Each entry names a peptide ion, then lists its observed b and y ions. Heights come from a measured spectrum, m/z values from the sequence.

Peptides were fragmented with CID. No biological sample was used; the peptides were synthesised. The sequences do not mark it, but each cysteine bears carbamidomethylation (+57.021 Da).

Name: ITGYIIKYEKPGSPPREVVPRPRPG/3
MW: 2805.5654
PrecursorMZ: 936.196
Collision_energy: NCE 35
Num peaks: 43
329.193 1 y3
340.204 2 y6++
389.738 2 y7++
426.246 4 y4
435.224 12 b4
439.272 5 y8++
476.779 1 b8++
503.793 7 y9++
541.300 1 b9++
548.308 13 b5
581.844 2 y10++
630.370 2 y11++
661.392 5 b6
679.400 14 y6
722.413 3 y13++
725.901 2 b13++
750.923 7 y14++
774.427 2 b14++
778.468 8 y7
789.487 5 b7
799.450 60 y15++
822.953 1 b15++
863.497 64 y16++
877.537 5 y8
901.004 4 b16++
928.018 17 y17++
952.550 8 b8
965.525 2 b17++
1006.579 3 y9
1009.550 100 y18++
1015.060 1 b18++
1064.594 16 b19++
1073.598 71 y19++
1081.593 16 b9
1113.120 4 b20++
1130.140 70 y20++
1186.682 23 y21++
1191.171 5 b21++
1209.688 6 b10
1268.213 2 y22++
1296.724 17 y23++
1347.248 2 y24++
1450.794 3 b13

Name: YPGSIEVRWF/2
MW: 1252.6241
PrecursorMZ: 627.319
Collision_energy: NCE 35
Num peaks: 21
261.123 7 b2
318.145 4 b3
352.166 3 y2
405.177 5 b4
425.235 2 y6++
451.740 6 b8++
497.261 2 y8++
508.267 16 y3
518.261 5 b5
544.780 11 b9++
545.788 100 y9++
607.335 25 y4
647.304 4 b6
736.378 34 y5
746.372 5 b7
849.462 17 y6
902.473 8 b8
936.494 9 y7
993.515 32 y8
1088.552 2 b9
1090.568 5 y9

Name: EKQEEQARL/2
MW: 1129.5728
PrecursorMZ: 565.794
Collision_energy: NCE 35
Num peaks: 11
258.145 14 b2
288.203 14 y2
359.240 21 y3
386.203 21 b3
487.299 50 y4
500.246 57 b8++
501.272 43 y8++
616.341 36 y5
644.289 7 b5
745.384 64 y6
873.442 100 y7

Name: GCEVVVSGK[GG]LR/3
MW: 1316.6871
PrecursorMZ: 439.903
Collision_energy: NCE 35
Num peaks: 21
175.119 6 y1
218.059 30 b2
265.674 5 y3++
288.203 15 y2
294.185 12 y4++
337.701 54 y5++
347.102 13 b3
387.235 41 y6++
446.170 6 b4
486.303 27 y8++
515.753 2 b9++
530.341 9 y3
545.239 46 b5
550.825 100 y9++
572.295 1 b10++
587.362 31 y4
644.307 18 b6
674.394 64 y5
731.339 6 b7
773.463 15 y6
872.531 4 y7

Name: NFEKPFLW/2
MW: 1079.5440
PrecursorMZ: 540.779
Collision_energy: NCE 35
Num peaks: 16
205.097 38 y1
262.119 38 b2
318.181 8 y2
382.192 2 b6++
391.161 16 b3
410.224 3 y6++
438.734 10 b7++
465.250 2 y3
483.758 20 y7++
519.256 10 b4
562.302 14 y4
616.309 1 b5
690.397 21 y5
763.377 7 b6
819.440 100 y6
876.461 80 b7

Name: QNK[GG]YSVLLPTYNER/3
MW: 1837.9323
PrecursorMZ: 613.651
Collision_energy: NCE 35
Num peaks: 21
243.109 1 b2
390.188 42 y6++
418.204 2 y3
446.730 12 y7++
474.251 19 b7++
485.247 1 b3
503.272 3 y8++
530.793 53 b8++
579.319 1 b9++
581.268 6 y4
596.322 2 y10++
629.843 1 b10++
677.854 1 y11++
682.315 4 y5
711.375 1 b11++
779.368 100 y6
798.923 2 y12++
834.410 3 b6
892.452 6 y7
947.495 8 b7
1060.579 10 b8

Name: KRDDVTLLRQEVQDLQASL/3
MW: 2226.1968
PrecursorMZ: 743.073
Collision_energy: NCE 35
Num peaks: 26
219.134 3 y2
290.171 3 y3
400.230 4 b3
418.230 3 y4
515.257 4 b4
531.314 3 y5
549.325 3 b9++
613.354 4 b10++
643.839 1 y11++
646.341 3 y6
677.875 9 b11++
715.373 3 b6
727.410 20 b12++
774.399 3 y7
791.439 30 b13++
828.457 1 b7
848.952 45 b14++
856.981 1 y15++
873.468 1 y8
905.495 65 b15++
914.494 3 y16++
941.541 3 b8
969.524 100 b16++
1005.042 80 b17++
1048.558 12 b18++
1050.058 9 y18++

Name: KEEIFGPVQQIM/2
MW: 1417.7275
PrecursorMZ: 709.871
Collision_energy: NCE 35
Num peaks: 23
258.145 3 b2
263.142 6 y2
352.684 4 b6++
387.187 4 b3
391.201 3 y3
401.211 3 b7++
500.271 28 b4
514.774 3 b9++
519.260 8 y4
578.803 23 b10++
618.328 3 y5
635.346 100 b11++
647.340 49 b5
715.381 4 y6
772.402 44 y7
801.414 1 b7
900.483 26 b8
919.471 30 y8
1028.541 16 b9
1032.555 6 y9
1156.600 21 b10
1161.597 1 y10
1269.684 2 b11

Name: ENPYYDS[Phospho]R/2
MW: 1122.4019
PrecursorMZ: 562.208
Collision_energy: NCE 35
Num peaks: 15
175.119 4 y1
244.093 16 b2
341.146 3 b3
342.117 6 y2
440.665 100 y6++
457.144 32 y3
497.687 11 y7++
504.209 49 b4
620.208 32 y4
667.272 2 b5
782.299 5 b6
783.271 6 y5
880.324 36 y6
949.298 2 b7
994.367 1 y7

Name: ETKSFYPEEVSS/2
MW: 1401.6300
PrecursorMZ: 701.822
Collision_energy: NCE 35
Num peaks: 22
292.150 2 y3
359.193 2 b3
421.193 3 y4
427.208 4 b7++
446.225 2 b4
550.235 2 y5
556.251 12 b9++
586.777 4 y10++
593.293 21 b5
605.785 17 b10++
637.301 2 y11++
647.288 100 y6
649.301 41 b11++
756.356 50 b6
810.352 17 y7
853.409 2 b7
957.420 1 y8
982.452 3 b8
1044.452 5 y9
1111.494 9 b9
1172.547 2 y10
1210.563 16 b10

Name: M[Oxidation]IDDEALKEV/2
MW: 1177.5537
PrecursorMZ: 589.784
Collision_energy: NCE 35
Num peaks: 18
247.129 6 y2
261.127 7 b2
375.224 35 y3
376.154 10 b3
466.723 5 b8++
488.308 10 y4
491.181 5 b4
531.245 100 b9++
559.345 9 y5
620.223 5 b5
688.388 5 y6
691.260 11 b6
803.415 6 y7
804.344 40 b7
918.441 23 y8
932.439 22 b8
1031.526 1 y9
1061.482 11 b9

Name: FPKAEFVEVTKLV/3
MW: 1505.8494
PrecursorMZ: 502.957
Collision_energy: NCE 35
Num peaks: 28
187.115 3 b3++
231.170 7 y2
245.128 2 b2
280.194 4 y5++
344.716 10 y6++
359.265 9 y3
360.689 8 b6++
373.223 7 b3
394.250 11 y7++
410.224 48 b7++
444.261 12 b4
460.313 59 y4
467.784 38 y8++
474.745 100 b8++
524.279 21 b9++
559.381 43 y5
573.303 7 b5
574.803 8 b10++
631.871 3 y11++
638.850 40 b11++
680.398 3 y12++
688.424 48 y6
695.392 93 b12++
720.372 22 b6
787.492 1 y7
819.440 17 b7
934.561 2 y8
948.483 8 b8

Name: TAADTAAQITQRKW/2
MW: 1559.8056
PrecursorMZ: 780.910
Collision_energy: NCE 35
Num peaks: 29
244.129 2 b3
333.192 5 y2
359.156 15 b4
460.204 12 b5
480.275 2 y7++
489.293 20 y3
515.793 1 y8++
531.241 12 b6
551.312 4 y9++
602.278 74 b7
614.818 16 b12++
617.352 27 y4
659.349 31 y11++
678.865 30 b13++
694.868 25 y12++
718.399 100 y5
730.337 32 b8
831.484 52 y6
843.421 20 b9
944.468 9 b10
959.542 46 y7
1030.579 73 y8
1072.527 4 b11
1101.616 35 y9
1202.664 8 y10
1228.628 30 b12
1317.691 6 y11
1356.723 2 b13
1388.728 3 y12